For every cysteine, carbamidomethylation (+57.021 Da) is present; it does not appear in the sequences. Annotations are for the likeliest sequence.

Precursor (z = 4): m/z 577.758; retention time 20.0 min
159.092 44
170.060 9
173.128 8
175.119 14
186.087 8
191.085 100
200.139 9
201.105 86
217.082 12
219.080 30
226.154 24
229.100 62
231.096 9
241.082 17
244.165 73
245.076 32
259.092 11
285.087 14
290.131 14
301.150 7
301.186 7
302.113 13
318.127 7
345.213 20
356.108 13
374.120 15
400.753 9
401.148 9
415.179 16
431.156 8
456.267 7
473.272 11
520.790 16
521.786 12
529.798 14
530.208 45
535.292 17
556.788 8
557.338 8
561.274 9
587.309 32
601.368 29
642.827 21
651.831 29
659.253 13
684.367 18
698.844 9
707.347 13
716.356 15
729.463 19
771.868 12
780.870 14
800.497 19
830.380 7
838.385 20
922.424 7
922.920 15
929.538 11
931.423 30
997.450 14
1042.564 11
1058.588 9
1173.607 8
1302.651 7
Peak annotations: 159.092 (immonium W), 191.085 (a2), 200.139 (int AK), 201.105 (int MP-CO), 217.082 (int DE-CO), 219.080 (b2), 226.154 (y2-H2O), 229.100 (int MP), 231.096 (int EE-CO), 241.082 (int EE-H2O), 244.165 (y2), 245.076 (int DE), 259.092 (int EE), 290.131 (int MW-CO), 301.186 (y5++), 302.113 (int WD), 318.127 (int MW), 345.213 (y3), 356.108 (int DEE-H2O), 374.120 (int DEE), 400.753 (y7++), 415.179 (int PMW), 431.156 (int WDE), 456.267 (y8-H2O++), 473.272 (y4), 520.790 (y9-H2O++), 529.798 (y9++), 530.208 (int PMWD), 587.309 (y10++), 601.368 (y5), 642.827 (y11-H2O++), 651.831 (y11++), 659.253 (int PMWDE), 707.347 (y12-H2O++), 716.356 (y12++), 729.463 (y6), 771.868 (y13-H2O++), 780.870 (y13++), 800.497 (y7), 838.385 (y14++), 922.424 (y15-H2O++), 922.920 (y15-NH3++), 929.538 (y8), 931.423 (y15++), 1058.588 (y9), 1173.607 (y10), 1302.651 (y11)
Rank 1: SMPMWDEEEDEEAKKQTPK
ID confidence: 99%
Chemical formula: C97H150N24O37S2 | Bonds covered: 15 of 18 | Protein: Filamin-A (FLNA, P21333) | Residues: 151-169 | Protein's organism: Homo sapiens | Precursor neutral mass: 2307.003 Da | Residues whose order the peaks leave open: S1-M2, P3-M4, P18-K19

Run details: The origin of the sample is Homo sapiens. Sample details: material: lung tissue; clinical group: lung squamous cell carcinoma tumor; method: label-free LC-MS/MS, Q Exactive, basic reversed-phase fractionation; fraction: bRPLC fraction 11. Fragmentation was done with HCD.